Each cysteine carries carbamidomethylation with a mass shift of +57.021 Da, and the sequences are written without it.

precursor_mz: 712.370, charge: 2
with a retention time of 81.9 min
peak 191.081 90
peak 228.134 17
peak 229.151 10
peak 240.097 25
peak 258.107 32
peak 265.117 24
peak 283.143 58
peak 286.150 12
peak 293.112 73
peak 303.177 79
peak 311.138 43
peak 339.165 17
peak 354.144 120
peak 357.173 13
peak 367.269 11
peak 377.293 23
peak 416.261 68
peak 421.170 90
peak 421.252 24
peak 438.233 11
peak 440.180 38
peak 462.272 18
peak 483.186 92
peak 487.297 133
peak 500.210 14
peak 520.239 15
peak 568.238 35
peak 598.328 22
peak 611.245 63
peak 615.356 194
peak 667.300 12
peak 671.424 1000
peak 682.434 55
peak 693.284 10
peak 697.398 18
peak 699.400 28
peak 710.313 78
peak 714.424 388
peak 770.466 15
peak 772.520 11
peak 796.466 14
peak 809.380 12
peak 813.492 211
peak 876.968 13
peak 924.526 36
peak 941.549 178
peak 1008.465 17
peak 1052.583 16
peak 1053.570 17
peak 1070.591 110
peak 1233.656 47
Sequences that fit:
1) [Carbamyl]-FYEQVVQAIQR [99%]
PTMs: carbamylation on the N-terminus
Chemical formula: C64H98N18O19
Calculated mass: 1422.7256 Da
Protein match: Protein pelota homolog (PELO, Q9BRX2)
Location: 185-195
Precursor neutral mass: 1422.725 Da
Residues the ladder does not order: Q10-R11
Marked peaks: y2 = 303.177, y3 = 416.261, y4 = 487.297, y5 = 615.356, y6 = 714.424, y7 = 813.492, y8 = 941.549, y9 = 1070.591, y10 = 1233.656, b1 = 191.081, b2 = 354.144, b3 = 483.186, b4 = 611.245, b5 = 710.313, b6 = 809.380, y2-NH3 = 286.150, y5-NH3 = 598.328, y6-NH3 = 697.398, y7-NH3 = 796.466, y8-NH3 = 924.526, y9-H2O = 1052.583, y9-NH3 = 1053.570, b5-NH3 = 693.284, internal-QV = 228.134, internal-EQ-H2O = 240.097, internal-EQ = 258.107, internal-YE-CO = 265.117, internal-YE = 293.112, internal-EQV-H2O = 339.165, internal-EQV = 357.173, internal-YEQ = 421.170, internal-YEQV = 520.239

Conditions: Source species: Homo sapiens. The study examines how HER2-positive BT-474 breast cancer cells respond to the kinase inhibitor lapatinib and how kinome reprogramming and signalling rewiring arise in an established lapatinib-resistant cell line model. Proteome, kinome and phosphoproteome were profiled by mass spectrometry in three biological replicates. The sample: strain: BT-474; material: cultured breast cancer cells; extract: full proteome, hydrophilic strong anion exchange fractionation; fraction: 10. Cleaved with trypsin. These are HCD spectra.